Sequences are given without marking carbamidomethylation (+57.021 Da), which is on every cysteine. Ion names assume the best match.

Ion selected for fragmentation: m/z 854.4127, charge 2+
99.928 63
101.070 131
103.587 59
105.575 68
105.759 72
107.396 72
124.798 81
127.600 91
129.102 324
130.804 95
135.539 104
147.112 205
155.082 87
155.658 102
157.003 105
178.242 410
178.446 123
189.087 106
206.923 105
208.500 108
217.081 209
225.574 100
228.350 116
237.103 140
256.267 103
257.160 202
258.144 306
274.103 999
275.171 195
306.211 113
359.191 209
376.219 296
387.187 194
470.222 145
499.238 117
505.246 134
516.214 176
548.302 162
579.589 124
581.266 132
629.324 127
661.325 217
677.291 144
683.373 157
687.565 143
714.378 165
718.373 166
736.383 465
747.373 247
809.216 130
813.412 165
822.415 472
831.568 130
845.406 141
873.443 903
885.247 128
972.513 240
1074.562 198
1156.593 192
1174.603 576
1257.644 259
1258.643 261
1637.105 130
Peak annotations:
147.112,y1
275.171,y2
376.219,y3
548.302,y5
736.383,y7
873.443,y8
972.513,y9
1174.603,y11
661.325,y12²⁺
217.081,b2
274.103,b3
387.187,b4
129.102,y1-H2O
257.160,y2-H2O
258.144,y2-NH3
359.191,y3-NH3
718.373,y7-H2O
1156.593,y11-H2O
1257.644,y12-CH4SO
629.324,y12-CH4SO²⁺
470.222,b5-CH4SO
516.214,b5-H2O
189.087,a2
822.415,p-CH4SO²⁺
845.406,p-H2O²⁺
101.070,imm(Q)
1258.643,y12-CH4SO isotope
Ranking:
1. TDGLM[Oxidation]TTVHSTTATQK: very strong, 99%
Modifications: oxidation on M5
Formula: C69H118N20O28S
Calculated mass: 1706.8145 Da
Explained intensity: 63%
Bond coverage: 11 of 15
Observed mass: 1706.811 Da
Cleavage: one end was not made by the enzyme

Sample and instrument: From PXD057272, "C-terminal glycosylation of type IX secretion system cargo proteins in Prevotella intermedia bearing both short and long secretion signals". Sample species: Prevotella intermedia ATCC 25611 = DSM 20706. The digest was prepared with trypsin. MS instrument: Orbitrap Fusion Lumos.